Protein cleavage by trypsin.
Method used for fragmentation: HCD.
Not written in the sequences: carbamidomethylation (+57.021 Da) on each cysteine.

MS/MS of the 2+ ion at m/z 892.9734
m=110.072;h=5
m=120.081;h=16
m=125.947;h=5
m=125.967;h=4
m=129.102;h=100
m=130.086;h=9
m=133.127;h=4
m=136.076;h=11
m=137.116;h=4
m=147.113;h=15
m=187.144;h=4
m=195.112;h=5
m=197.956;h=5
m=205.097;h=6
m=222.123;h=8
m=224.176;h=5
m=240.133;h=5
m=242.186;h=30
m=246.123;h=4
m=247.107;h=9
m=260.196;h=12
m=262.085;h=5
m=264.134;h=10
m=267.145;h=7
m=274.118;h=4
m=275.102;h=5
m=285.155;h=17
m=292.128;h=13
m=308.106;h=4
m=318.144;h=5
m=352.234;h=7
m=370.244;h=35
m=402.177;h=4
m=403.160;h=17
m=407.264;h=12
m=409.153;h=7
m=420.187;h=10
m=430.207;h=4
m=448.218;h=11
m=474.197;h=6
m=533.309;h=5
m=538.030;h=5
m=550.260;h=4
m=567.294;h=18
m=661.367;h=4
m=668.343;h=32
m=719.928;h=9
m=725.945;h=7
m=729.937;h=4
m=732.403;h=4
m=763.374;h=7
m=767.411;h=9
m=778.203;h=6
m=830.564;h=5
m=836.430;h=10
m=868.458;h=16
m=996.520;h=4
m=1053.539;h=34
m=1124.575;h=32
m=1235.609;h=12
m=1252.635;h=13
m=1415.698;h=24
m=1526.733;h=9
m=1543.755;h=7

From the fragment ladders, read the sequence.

The neutral mass calculated from the precursor m/z 892.9734 and charge 2+ is 1783.932 Da.

y series, reading in from the C-terminus, initial value water plus a proton (19.018):
y1 147.113: +128.095 = K
y2 260.196: +113.083 = L/I
y3 407.264: +147.068 = F
y4 567.294: +160.030 = C(+57.02)
y5 668.343: +101.049 = T
y6 767.411: +99.068 = V
y7 868.458: +101.047 = T
y8 996.520: +128.062 = Q
y9 1053.539: +57.019 = G
y10 1124.575: +71.036 = A
y11 1252.635: +128.060 = Q
y12 1415.698: +163.063 = Y
y13 1543.755: +128.057 = Q
Step from the final y ion to the whole peptide (MH+): 241.18 = a gap, perhaps K + L/I

b series, reading in from the N-terminus, initial value a proton (1.007):
b2 242.186: +241.179 = a gap, perhaps K + L/I
b3 370.244: +128.058 = Q
b4 533.309: +163.065 = Y
b5 661.367: +128.058 = Q
b6 732.403: +71.036 = A

These steps get as far as {241.179}QYQAGQTVTCFLK, leaving the gaps open. Mass does not tell L from I, so L stands for either.

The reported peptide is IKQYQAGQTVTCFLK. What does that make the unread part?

241.179 Da is IK, whose residues add up to 241.179.
Peptide mass: 1783.929 Da (calculated).

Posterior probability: 0.99
Identified fragments: 120.081 immonium F, 129.102 y1-H2O, 130.086 y1-NH3, 136.076 immonium Y, 147.113 y1, 224.176 b2-H2O, 242.186 b2, 260.196 y2, 262.085 internal-TC, 264.134 internal-QY-CO, 292.128 internal-QY, 308.106 internal-CF, 352.234 b3-H2O, 370.244 b3, 407.264 y3, 409.153 internal-TCF, 420.187 internal-QYQ, 533.309 b4, 567.294 y4, 661.367 b5, 668.343 y5, 732.403 b6, 763.374 b13^2+, 767.411 y6, 836.430 y14^2+, 868.458 y7, 996.520 y8, 1053.539 y9, 1124.575 y10, 1235.609 y11-NH3, 1252.635 y11, 1415.698 y12, 1526.733 y13-NH3, 1543.755 y13